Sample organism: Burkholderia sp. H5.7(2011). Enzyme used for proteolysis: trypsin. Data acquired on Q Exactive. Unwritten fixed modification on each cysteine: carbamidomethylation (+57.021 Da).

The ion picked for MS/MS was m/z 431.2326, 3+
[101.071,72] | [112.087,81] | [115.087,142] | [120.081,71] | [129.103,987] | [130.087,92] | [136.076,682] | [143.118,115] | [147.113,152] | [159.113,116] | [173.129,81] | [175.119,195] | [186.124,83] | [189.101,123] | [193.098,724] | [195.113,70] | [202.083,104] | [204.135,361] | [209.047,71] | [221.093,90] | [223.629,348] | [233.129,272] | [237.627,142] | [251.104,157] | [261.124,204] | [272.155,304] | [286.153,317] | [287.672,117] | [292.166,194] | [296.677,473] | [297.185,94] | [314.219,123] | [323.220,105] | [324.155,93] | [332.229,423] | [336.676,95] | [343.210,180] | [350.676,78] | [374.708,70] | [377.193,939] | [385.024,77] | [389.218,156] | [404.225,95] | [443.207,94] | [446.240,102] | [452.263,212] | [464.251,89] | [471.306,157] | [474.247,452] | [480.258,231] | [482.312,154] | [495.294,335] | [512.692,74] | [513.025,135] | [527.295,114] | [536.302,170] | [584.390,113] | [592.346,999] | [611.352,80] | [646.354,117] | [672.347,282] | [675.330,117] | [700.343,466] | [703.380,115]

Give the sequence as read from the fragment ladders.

The precursor, m/z 431.2326 with charge state 3+, has neutral mass 1290.676 Da.

y series | from C-terminus | start H2O + H+ (19.018):
y1 147.113: +128.095 = K
y2 204.135: +57.022 = G
y3 332.229: +128.094 = K
y4 495.294: +163.065 = Y
y5 592.346: +97.052 = P
The whole peptide (MH+) lies 699.34 above the last y ion, matching a gap that this step does not resolve

Take a proton (1.007) as the start and read the b series from the N-terminus:
b2 221.093: +220.086 = a gap that fits G + Y (order open)
b3 377.193: +156.100 = R
b4 474.247: +97.054 = P
b6 700.343: +226.096 = a gap that fits E + P (order open)

These singly charged ions give only part of the sequence: [gap 220.086]RP[gap 226.096]PYKGK.

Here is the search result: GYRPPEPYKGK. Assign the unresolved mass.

220.086 Da is GY, whose residues add up to 220.085.
226.096 Da is PE, whose residues add up to 226.095.
Whole peptide: calculated 1290.672 Da, measured 1290.676.

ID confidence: 99%
Explained peaks: imm(R-NH3) (112.087), y1-H2O (129.103), y1-NH3 (130.087), imm(Y) (136.076), y1 (147.113), y2-H2O (186.124), b3++ (189.101), a2 (193.098), internal PP (195.113), y2 (204.135), b2 (221.093), internal PY-CO (233.129), b4++ (237.627), internal PY (261.124), b5++ (286.153), internal YK (292.166), y5++ (296.677), y3-H2O (314.219), internal PPE (324.155), y3 (332.229), b6++ (350.676), b3 (377.193), internal PYK (389.218), internal PYKG (446.240), b4 (474.247), internal RPPE (480.258), y4 (495.294), y9-H2O++ (527.295), y9++ (536.302), y5 (592.346), a6 (672.347), b6 (700.343), y6-H2O (703.380)